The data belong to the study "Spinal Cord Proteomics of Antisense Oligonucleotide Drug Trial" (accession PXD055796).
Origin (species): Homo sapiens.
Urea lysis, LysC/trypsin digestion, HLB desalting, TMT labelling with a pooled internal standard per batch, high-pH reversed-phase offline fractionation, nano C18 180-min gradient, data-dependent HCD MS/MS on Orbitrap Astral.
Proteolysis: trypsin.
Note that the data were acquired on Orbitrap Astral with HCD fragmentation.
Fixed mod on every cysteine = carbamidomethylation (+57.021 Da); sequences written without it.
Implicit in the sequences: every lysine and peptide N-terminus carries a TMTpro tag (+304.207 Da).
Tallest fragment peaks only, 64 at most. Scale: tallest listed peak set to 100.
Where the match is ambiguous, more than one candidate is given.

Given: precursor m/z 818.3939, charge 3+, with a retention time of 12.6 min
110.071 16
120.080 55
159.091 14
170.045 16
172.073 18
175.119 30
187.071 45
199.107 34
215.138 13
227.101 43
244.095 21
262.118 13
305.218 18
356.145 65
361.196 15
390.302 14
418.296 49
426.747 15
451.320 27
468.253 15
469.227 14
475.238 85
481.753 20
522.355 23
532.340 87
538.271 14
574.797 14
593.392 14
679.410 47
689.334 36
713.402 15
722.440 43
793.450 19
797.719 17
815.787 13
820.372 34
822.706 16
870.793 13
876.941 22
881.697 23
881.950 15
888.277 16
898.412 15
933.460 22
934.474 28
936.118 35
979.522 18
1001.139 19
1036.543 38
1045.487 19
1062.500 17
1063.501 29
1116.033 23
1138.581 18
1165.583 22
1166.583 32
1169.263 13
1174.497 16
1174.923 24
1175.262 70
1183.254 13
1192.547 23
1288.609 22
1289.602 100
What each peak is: 532.340 -> b2, 475.238 -> y3, 356.145 -> int EPE, 120.080 -> immonium F, 418.296 -> b1, 679.410 -> b3, 1036.543 -> b7, 689.334 -> y5, 820.372 -> y6, 1166.583 -> b8 13C, 175.119 -> y1, 933.460 -> y7, 1165.583 -> b8, 1288.609 -> y10, 793.450 -> b4, 1045.487 -> y8-NH3, 979.522 -> b6, 1062.500 -> y8, 1174.497 -> y9-NH3, 361.196 -> y2, 469.227 -> int PEEL, 159.091 -> immonium W, 390.302 -> a1
Peptide: LNFNGEGEPEELMVDNWR
Posterior probability: 99%
Modified residues: only the fixed ones
Chemical formula: C101[13C]7H162N26[15N]2O35S
Calculated mass: 2452.1654 Da
Matched intensity: 44%
Bonds covered: 14 of 17
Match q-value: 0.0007
Stretches of unproven order: G5-E6, P9-E10, V14-D15